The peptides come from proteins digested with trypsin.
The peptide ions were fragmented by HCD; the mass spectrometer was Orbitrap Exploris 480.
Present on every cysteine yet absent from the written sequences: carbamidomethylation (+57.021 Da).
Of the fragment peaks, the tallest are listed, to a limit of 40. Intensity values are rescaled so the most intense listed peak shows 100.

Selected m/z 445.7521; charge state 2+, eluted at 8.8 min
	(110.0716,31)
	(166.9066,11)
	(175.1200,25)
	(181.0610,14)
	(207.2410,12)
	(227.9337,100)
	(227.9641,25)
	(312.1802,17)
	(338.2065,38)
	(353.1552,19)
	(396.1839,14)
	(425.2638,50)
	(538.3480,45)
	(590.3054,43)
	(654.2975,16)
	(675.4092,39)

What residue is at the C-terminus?
That is arginine (R).

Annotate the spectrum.
175.1200 y1+
312.1802 y2+
425.2638 y3+
538.3480 y4+
675.4092 y5+
338.2065 y5++
353.1552 b3+
110.0716 immonium H

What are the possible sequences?
SQHIIHR, probability 99%

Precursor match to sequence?
Calculated m/z: 445.7514; error: +1.6 ppm.

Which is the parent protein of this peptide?
Serine/threonine-protein kinase 32C (Stk32c, Q8QZV4, Mus musculus), residues 210 to 216; it is shared, with other genes numbering 2.

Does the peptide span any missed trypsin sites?
Count: 0.